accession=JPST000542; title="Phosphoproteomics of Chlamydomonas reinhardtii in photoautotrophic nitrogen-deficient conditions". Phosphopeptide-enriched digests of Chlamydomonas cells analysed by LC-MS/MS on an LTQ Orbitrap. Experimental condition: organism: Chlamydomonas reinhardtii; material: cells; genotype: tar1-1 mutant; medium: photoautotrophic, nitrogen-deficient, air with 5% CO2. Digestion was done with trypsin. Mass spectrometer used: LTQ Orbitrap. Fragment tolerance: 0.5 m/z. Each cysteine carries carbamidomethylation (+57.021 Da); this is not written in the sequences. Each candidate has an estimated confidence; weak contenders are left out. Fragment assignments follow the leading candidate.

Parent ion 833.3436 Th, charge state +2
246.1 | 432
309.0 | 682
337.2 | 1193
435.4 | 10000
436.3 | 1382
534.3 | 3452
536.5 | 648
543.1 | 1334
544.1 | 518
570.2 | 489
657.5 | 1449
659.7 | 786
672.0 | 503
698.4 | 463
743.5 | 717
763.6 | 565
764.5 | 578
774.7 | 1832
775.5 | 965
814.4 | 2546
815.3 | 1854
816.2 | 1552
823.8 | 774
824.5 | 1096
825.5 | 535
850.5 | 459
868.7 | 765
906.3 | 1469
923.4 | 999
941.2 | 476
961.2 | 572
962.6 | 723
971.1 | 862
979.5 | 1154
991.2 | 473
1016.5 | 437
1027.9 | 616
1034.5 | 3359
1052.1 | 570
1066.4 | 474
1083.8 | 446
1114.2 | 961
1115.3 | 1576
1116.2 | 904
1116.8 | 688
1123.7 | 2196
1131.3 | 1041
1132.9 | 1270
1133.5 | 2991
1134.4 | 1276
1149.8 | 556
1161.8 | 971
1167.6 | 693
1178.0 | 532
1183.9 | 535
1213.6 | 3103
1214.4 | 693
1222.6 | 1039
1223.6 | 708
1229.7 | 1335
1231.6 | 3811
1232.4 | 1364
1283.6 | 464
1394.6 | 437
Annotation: 435.4 y3 +PYR, 534.3 y4 +V, 763.6 y6 +TQ, 850.5 y7 +S, 979.5 y8 +E, 1066.4 y9 +S, 1123.7 y10 +G, 1222.6 y11 +V, 543.1 b4, 1231.6 b11, 906.3 b9-H3PO4, 1034.5 b10-H3PO4, 1115.3 b10-NH3, 1133.5 b11-H3PO4, 1213.6 b11-H2O, 824.5 precursor-H2O++, 436.3 y3 13C, 544.1 b4 13C, 1116.2 b10-NH3 13C, 1134.4 b11-H3PO4 13C, 1223.6 y11 13C, 1232.4 b11 13C
Sequence: M(+15.99)S(+79.97)EVGSESTQVPYR
Confidence in the match: near certain
Calculated monoisotopic mass: 1664.6753 Da
Precursor error: -1.6 ppm
Intensity explained: 56%
Bond coverage: 8 of 13
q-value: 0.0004
Order not fixed by the main ion series: M1-E3, T9-Q10, P12-R14